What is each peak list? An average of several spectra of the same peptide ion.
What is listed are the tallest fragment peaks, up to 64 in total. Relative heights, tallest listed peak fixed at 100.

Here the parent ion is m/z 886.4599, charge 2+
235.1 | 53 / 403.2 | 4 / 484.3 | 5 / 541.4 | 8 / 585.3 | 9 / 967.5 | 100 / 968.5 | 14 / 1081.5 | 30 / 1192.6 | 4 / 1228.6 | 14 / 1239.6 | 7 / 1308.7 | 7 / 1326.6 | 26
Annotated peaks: y5 = 585.3, y9 = 967.5, y9^2 = 484.3, y10 = 1081.5, y10^2 = 541.4, y11 = 1228.6, b2 = 235.1, y12-17 = 1308.7, y9 13C = 968.5
Interpretation: SFVLPFNPADVQPNAR
Certainty: strong
Calculated mass: 1770.9053 Da
Explained intensity: 85%
Backbone bonds with an ion: 5 of 15
Residues whose order the peaks leave open: S1-F2, V3-P5, P8-V11, Q12-R16

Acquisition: The sample analysed here came from Escherichia coli. These are HCD spectra. Low-resolution MS/MS; allow 0.5 m/z on fragment masses.